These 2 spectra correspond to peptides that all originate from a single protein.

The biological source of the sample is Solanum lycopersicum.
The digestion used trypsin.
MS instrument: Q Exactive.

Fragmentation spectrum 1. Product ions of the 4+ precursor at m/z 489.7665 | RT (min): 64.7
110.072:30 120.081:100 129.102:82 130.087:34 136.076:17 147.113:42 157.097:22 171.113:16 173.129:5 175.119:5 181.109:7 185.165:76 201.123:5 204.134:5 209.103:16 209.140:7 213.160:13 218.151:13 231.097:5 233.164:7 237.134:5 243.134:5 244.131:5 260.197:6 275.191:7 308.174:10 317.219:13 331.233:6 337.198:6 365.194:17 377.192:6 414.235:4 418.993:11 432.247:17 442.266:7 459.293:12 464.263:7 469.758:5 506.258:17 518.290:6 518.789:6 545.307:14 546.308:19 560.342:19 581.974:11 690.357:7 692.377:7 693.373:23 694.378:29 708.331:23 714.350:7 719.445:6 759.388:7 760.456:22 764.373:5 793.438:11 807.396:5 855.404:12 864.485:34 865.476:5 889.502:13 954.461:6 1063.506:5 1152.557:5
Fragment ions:
120.081 immonium F
129.102 y1-H2O
185.165 a2
147.113 y1
130.087 y1-NH3
110.072 immonium H
760.456 y7
157.097 internal VG
560.342 y5
506.258 y13+++
432.247 y4
365.194 internal GVAH
171.113 internal VA
209.103 internal AH
213.160 b2
218.151 y2
317.219 y3
889.502 y8
581.974 y16+++
308.174 internal VAH
181.109 internal AH-CO
690.357 y12++
209.140 internal HV-CO
518.789 y9++
244.131 internal KD
201.123 y2-NH3
237.134 internal HV
414.235 y4-H2O
Candidates, best first:
1. IVGVAHVEDFESIKDVAK (prob. 99%)

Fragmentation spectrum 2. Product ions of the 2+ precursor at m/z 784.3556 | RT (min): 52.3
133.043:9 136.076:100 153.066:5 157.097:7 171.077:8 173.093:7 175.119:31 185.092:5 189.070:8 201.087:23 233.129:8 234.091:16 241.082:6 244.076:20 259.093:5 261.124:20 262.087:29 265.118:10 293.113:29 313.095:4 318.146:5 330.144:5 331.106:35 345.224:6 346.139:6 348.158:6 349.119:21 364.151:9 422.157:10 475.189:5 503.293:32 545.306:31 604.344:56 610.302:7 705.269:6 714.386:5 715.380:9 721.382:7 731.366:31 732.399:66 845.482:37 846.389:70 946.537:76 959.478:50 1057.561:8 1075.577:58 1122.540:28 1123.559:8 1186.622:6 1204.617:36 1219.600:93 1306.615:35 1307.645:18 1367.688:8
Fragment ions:
136.076 immonium Y
1219.600 y11
846.389 y8
959.478 y9
331.106 b3-H2O
1306.615 y12
545.306 y5
175.119 y1
731.366 y7
262.087 b2
1122.540 y10
349.119 b3
244.076 b2-H2O
261.124 internal PY
234.091 a2
133.043 a1
233.129 internal PY-CO
157.097 internal SP-CO
610.302 y11++
348.158 internal SPY
345.224 y3
185.092 internal SP
330.144 internal SPY-H2O
Candidates, best first:
1. C(+57.02)TSPYLDADAEAVR (prob. 99%)
Likely interfering peptide: EAYEETLQTGSALR (2+, m/z 784.39): b2 201.087, b3 364.151, y5 503.293, y6 604.344, y7 732.399, y8 845.482, y9 946.537, y10 1075.577, y11 1204.617, y12 1367.688

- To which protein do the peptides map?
  S-methyl-5-thioribose kinase (LOC101249769, A0A3Q7ESA9).

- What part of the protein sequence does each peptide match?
  CTSPYLDADAEAVR (196-209), IVGVAHVEDFESIKDVAK (365-382).

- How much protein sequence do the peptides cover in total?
  8% coverage, from 32 of 420 residues.